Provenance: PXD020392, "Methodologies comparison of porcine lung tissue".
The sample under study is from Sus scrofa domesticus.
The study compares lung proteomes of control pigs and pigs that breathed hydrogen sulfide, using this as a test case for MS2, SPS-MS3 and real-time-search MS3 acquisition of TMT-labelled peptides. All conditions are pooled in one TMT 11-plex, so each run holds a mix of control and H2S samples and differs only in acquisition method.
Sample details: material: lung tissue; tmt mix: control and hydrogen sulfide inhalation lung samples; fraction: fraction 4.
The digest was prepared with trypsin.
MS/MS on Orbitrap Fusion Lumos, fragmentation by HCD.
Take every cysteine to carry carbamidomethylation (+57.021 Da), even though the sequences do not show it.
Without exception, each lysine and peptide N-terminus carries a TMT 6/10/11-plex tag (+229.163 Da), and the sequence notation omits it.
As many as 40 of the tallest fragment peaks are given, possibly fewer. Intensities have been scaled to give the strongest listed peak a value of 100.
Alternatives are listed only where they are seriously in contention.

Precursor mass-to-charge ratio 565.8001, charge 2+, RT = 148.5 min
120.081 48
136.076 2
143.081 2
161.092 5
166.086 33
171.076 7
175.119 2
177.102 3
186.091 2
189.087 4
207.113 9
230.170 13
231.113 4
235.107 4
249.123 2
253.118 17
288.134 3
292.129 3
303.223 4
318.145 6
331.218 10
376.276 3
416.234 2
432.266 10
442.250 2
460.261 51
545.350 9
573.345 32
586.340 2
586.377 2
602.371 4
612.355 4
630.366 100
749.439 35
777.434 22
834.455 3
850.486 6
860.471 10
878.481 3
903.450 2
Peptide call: TELGFTSF
Confidence in the match: 99%
Competing matches: none close
Modifications: only the fixed ones
Chemical formula: C50[13C]4H80N9[15N]O16
Mass error: -0.2 ppm
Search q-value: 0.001
Protein match: Protein disulfide-isomerase A5 (PDIA5, F1SQ40)
Location: 540-547
Order not fixed by the main ion series: none
Fragment assignments: 120.081 (imm. F), 161.092 (int(TS-CO)), 166.086 (y_1), 171.076 (int(TS-H2O)), 189.087 (int(TS)), 230.170 (whole tag), 231.113 (int(FT-H2O)), 235.107 (y_2-H2O), 249.123 (int(FT)), 253.118 (y_2), 303.223 (a_1), 331.218 (b_1), 432.266 (a_2), 442.250 (b_2-H2O), 460.261 (b_2), 545.350 (a_3), 573.345 (b_3), 602.371 (a_4), 612.355 (b_4-H2O), 630.366 (b_4), 749.439 (a_5), 777.434 (b_5), 850.486 (a_6), 860.471 (b_6-H2O), 878.481 (b_6)